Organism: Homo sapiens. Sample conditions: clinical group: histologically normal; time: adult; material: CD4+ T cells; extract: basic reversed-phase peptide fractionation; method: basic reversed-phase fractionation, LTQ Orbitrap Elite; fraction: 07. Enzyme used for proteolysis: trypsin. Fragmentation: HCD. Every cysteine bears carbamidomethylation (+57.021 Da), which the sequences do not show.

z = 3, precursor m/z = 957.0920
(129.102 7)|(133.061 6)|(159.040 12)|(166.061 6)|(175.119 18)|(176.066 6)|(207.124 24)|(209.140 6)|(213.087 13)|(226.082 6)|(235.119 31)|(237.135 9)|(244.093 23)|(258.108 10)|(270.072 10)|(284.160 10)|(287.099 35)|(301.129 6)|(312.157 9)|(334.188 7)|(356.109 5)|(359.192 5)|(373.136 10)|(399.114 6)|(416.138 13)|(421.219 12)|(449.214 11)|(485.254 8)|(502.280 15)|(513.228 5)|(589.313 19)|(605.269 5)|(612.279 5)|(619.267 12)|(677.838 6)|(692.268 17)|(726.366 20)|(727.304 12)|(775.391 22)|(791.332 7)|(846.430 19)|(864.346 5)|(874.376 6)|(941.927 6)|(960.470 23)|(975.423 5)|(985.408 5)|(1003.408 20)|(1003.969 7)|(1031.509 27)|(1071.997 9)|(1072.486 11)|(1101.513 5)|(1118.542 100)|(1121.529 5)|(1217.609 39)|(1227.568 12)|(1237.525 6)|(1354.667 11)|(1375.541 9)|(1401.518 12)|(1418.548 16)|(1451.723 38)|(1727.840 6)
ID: (carb)-DQEPDVHYDFEPHVSANAWSPVMR - very strong
Mods: carbamylation on the N-terminus | Calculated mass: 2868.2562 Da | Mass error: -0.7 ppm | Source protein: Rho GTPase-activating protein 45 (ARHGAP45, Q92619) | Location: 550-573 | Organism: Homo sapiens
Peak labels: 159.040: b1, 175.119: y1, 207.124: internal-PH-CO, 209.140: internal-VH-CO, 213.087: internal-PD, 235.119: internal-PH, 237.135: internal-VH, 258.108: internal-QE, 270.072: b2-NH3, 284.160: internal-SPV, 287.099: b2, 301.129: internal-HY, 312.157: internal-PDV, 334.188: internal-PHV, 399.114: b3-NH3, 416.138: b3, 421.219: internal-PHVS, 449.214: internal-PDVH, 485.254: y4-NH3, 502.280: y4, 589.313: y5, 612.279: internal-PDVHY, 677.838: y12^2, 726.366: y13^2, 727.304: internal-PDVHYD, 775.391: y6, 846.430: y7, 864.346: b7, 960.470: y8, 1031.509: y9, 1071.997: y18^2, 1101.513: y10-NH3, 1118.542: y10, 1121.529: y19^2, 1217.609: y11, 1227.568: y21^2, 1354.667: y12, 1401.518: b11-NH3, 1418.548: b11, 1451.723: y13, 1727.840: y15